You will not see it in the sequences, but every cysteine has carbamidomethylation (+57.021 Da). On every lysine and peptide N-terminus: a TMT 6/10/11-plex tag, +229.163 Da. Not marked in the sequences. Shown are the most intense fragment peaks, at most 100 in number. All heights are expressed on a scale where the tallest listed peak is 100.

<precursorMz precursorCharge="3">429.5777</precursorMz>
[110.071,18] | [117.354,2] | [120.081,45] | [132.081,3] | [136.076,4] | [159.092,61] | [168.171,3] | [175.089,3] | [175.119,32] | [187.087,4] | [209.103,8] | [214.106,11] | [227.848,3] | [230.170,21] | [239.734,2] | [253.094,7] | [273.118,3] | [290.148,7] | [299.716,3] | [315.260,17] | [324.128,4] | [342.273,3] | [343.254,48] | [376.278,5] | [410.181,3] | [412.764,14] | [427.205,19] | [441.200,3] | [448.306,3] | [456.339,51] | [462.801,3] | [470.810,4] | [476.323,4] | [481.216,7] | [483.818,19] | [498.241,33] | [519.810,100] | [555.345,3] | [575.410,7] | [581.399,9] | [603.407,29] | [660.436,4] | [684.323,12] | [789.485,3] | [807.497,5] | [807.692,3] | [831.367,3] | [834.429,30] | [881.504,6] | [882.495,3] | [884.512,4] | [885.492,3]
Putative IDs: {"IIFWAHDR": "99%"}
Elemental formula: C59[13C]4H92N15[15N]O13; Error: -1.7 ppm; Share of listed intensity explained: 63%; Backbone bonds with an ion: 7 of 7; Source protein: Maltose/maltodextrin-binding periplasmic protein (malE, P0AEX9); Protein's organism: Escherichia coli; Specificity: one end was not made by the enzyme; Order not shown by the fragments: none
Assignments:
- 175.12: y1
- 290.15: y2
- 427.21: y3
- 214.11: y3^2+
- 498.24: y4
- 684.32: y5
- 343.25: b1
- 456.34: b2
- 603.41: b3
- 789.49: b4
- 273.12: y2-17
- 410.18: y3-17
- 481.22: y4-17
- 315.26: a1
- 575.41: a3
- 209.10: AH internal
- 253.09: HD internal
- 324.13: AHD internal
- 110.07: immonium H
- 120.08: immonium F
- 159.09: immonium W
- 230.17: cleaved tag

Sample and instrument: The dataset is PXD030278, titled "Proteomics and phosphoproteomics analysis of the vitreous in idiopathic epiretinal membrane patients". Species sampled: Homo sapiens. Experimental condition: material: vitreous humor. The peptides result from digestion with trypsin. The mass spectrometer used was Orbitrap Exploris 480, with HCD as the fragmentation method.